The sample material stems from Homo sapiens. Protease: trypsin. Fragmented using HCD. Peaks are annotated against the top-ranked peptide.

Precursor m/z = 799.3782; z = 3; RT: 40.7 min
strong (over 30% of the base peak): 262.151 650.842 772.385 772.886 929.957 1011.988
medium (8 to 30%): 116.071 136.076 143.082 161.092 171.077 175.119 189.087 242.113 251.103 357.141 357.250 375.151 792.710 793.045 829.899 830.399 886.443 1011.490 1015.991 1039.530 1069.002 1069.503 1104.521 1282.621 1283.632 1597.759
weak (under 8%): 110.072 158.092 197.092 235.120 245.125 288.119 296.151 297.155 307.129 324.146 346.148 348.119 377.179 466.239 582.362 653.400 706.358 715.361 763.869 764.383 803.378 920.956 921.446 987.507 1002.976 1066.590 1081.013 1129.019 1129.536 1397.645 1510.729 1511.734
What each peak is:
175.119	y1
262.151	y2
377.179	y3
650.842	y11^2
715.361	y12^2
772.385	y13^2
829.899	y14^2
886.443	y15^2
929.957	y16^2
1011.490	y17^2
1069.002	y18^2
1104.521	y19^2
189.087	b2
375.151	b4
158.092	y1-NH3
245.125	y2-NH3
803.378	y6-NH3
987.507	y8-NH3
706.358	y12-H2O^2
763.869	y13-NH3^2
920.956	y16-H2O^2
921.446	y16-NH3^2
1002.976	y17-NH3^2
171.077	b2-H2O
242.113	b3-H2O
357.141	b4-H2O
161.092	a2
251.103	internal-YS
288.119	internal-TAD
297.155	internal-PAQ
136.076	imm(Y)
772.886	y13^2 M+1
830.399	y14^2 M+1
1011.988	y17^2 M+1
1069.503	y18^2 M+1
Best match: STADYSLDNEPAQALTWRDSR
Estimated confidence: very strong
Also possible: -
Modified residues: none
Mass error: +3.6 ppm
Explained intensity: 76%
Cleavages seen: 12 of 20
Observed mass: 2395.113 Da